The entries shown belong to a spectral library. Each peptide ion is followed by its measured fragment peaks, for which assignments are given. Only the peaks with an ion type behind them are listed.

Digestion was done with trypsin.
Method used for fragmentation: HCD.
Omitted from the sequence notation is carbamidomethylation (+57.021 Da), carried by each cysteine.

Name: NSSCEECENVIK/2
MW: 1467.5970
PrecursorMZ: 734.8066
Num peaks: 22
102.06 15 E immonium
129.10 47 y1-H2O
130.09 48 y1-NH3
133.04 41 C(cam) immonium
147.11 72 y1
174.09 69 a2
184.07 27 b2-H2O
202.08 100 b2
260.20 42 y2
271.10 36 b3-H2O
359.27 14 y3
419.12 19 int CEE
473.31 33 y4
503.19 15 int CENV
602.35 17 y5
762.38 38 y6
873.41 12 y7-H2O
891.43 48 y7
1002.45 16 y8-H2O
1020.47 56 y8
1180.50 36 y9
1267.55 50 y10
Confidence: confident

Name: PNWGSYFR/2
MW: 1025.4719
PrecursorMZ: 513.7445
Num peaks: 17
87.06 8 N immonium
120.08 100 F immonium
136.08 34 Y immonium
158.09 8 y1-NH3
159.09 20 W immonium
175.12 32 y1
184.11 32 a2
212.10 86 b2
305.16 13 y2-NH3
322.19 7 y2
485.25 11 y3
572.28 18 y4
629.30 67 y5
798.37 6 y6-NH3
815.38 66 y6
912.40 16 y7-NH3
929.43 57 y7
Confidence: confident